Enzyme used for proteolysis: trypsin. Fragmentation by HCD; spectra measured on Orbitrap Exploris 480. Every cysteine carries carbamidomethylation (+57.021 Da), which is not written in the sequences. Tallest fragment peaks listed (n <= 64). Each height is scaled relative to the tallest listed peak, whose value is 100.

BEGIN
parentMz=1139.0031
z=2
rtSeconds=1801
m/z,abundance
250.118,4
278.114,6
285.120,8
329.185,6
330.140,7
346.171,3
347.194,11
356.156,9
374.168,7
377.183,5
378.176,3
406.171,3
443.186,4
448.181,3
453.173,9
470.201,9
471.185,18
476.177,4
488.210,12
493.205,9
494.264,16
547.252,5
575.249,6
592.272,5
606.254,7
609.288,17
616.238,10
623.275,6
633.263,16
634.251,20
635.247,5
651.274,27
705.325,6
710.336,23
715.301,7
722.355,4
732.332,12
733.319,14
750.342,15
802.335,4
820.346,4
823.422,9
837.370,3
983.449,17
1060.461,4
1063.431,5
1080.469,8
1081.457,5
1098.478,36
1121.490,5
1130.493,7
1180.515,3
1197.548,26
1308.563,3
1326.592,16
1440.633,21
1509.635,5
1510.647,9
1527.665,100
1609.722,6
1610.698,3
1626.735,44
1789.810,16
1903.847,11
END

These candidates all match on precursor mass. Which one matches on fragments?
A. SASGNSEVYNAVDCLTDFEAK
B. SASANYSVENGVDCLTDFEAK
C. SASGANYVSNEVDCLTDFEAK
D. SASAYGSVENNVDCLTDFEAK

C
Ion matches (b and y): 9 for A, 9 for B, 20 for C and 9 for D.

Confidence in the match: 0.99
Fragment matches: {"y3": 347.194, "y4": 494.264, "y5": 609.288, "y6": 710.336, "y7": 823.422, "y8": 983.449, "y9": 1098.478, "y10": 1197.548, "y11": 1326.592, "y12": 1440.633, "y13": 1527.665, "y14": 1626.735, "y15": 1789.810, "y16": 1903.847, "b5": 374.168, "b6": 488.210, "b7": 651.274, "b8": 750.342, "b9": 837.370, "b11": 1080.469, "y3-H2O": 329.185, "y9-NH3": 1081.457, "y10-NH3": 1180.515, "y13-NH3": 1510.647, "y14-NH3": 1609.722, "b4-H2O": 285.120, "b5-H2O": 356.156, "b6-H2O": 470.201, "b6-NH3": 471.185, "b7-H2O": 633.263, "b7-NH3": 634.251, "b8-H2O": 732.332, "b8-NH3": 733.319, "b9-NH3": 820.346, "b11-NH3": 1063.431, "a5": 346.171, "a7": 623.275, "precursor-NH3++": 1130.493, "int. NY-CO": 250.118, "int. NY": 278.114, "int. SGAN": 330.140, "int. NYV": 377.183, "int. GANY": 406.171}